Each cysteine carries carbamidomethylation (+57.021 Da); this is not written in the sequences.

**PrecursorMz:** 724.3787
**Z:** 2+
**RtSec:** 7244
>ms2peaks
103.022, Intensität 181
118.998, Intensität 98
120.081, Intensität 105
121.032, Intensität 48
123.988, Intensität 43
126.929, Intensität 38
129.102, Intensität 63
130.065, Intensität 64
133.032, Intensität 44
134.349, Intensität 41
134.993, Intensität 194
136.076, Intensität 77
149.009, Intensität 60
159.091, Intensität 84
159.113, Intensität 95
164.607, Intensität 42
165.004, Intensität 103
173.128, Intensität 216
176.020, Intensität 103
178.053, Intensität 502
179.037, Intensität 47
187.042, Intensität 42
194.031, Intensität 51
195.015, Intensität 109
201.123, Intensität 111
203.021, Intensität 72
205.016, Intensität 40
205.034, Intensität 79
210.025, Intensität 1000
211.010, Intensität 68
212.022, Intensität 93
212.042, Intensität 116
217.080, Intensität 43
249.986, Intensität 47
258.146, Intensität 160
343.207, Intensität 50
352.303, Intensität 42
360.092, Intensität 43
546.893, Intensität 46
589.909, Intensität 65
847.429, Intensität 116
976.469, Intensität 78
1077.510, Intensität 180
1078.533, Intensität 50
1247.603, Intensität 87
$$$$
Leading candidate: SLGLTEFDIEPAR
Match probability: 0.99
Also possible: n/a
PTMs: none; Elemental formula: C64H102N16O22; Error: +5.1 ppm; Intensity explained: 22%; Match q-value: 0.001
Assignments: F immonium = 120.081; a_2 = 173.128; b_2 = 201.123; b_3 = 258.146; y_3 = 343.207; y_7 = 847.429; y_8 = 976.469; y_9 = 1077.510; y_11 = 1247.603

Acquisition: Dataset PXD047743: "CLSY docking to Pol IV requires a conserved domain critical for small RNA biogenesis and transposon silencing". Organism(s): Arabidopsis thaliana. Flower tissue immunoprecipitation, methanol/ammonium acetate precipitation, reduction, alkylation, trypsin digestion; Easy-nanoLC-1000 coupled to Q-Exactive Plus, data-dependent acquisition, 160 min gradient. Conditions of this sample: material: flowers, immunoprecipitated. Proteins were cut into peptides with trypsin.